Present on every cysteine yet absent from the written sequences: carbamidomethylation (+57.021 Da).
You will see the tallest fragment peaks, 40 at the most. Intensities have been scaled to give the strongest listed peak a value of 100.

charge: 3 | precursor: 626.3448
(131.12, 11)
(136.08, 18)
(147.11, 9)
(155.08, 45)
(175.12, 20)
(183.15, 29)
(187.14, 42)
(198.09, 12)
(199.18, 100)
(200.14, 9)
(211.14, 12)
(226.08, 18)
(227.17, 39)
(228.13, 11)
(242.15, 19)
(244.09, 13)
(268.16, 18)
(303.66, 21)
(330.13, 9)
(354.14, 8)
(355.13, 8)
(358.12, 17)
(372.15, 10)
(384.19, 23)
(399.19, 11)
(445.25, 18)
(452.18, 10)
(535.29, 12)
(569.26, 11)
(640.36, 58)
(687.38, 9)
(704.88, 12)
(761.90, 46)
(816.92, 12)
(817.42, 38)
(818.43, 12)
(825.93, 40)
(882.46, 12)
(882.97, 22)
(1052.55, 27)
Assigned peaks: y1 = 175.12, y4 = 445.25, y6 = 687.38, y9 2+ = 535.29, y11 2+ = 640.36, y12 2+ = 704.88, y13 2+ = 761.90, y14 2+ = 825.93, b2 = 227.17, y9-NH3 = 1052.55, y14-H2O 2+ = 816.92, y14-NH3 2+ = 817.42, a2 = 199.18, internal PL-CO = 183.15, internal PL = 211.14, internal NE-H2O = 226.08, internal LQ = 242.15, internal NE = 244.09, internal QNE-H2O = 354.14, internal QNE = 372.15
Peptide call: ILQNEPLPERLEVNGR
Assignment confidence: 99%
Also possible: none
Molecular formula: C81H137N25O26
Calculated mass: 1876.0167 Da
Matched intensity: 62%
Bonds covered: 8 of 15
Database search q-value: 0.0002
From protein: Double-stranded RNA-binding protein Staufen homolog 1 (STAU1, O95793)
Residues: 159-174
Species: Homo sapiens
Neutral mass: 1876.013 Da
Residues the ladder does not order: P6-L7, P8-R10, L11-E12, V13-G15

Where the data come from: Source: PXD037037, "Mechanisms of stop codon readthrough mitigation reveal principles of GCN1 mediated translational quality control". Species listed for the study: Caenorhabditis elegans and Homo sapiens. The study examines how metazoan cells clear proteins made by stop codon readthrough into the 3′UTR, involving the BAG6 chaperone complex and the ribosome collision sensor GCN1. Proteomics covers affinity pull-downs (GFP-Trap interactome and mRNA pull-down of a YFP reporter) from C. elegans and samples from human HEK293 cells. The sample was digested using trypsin. Measured on Q Exactive HF (HCD).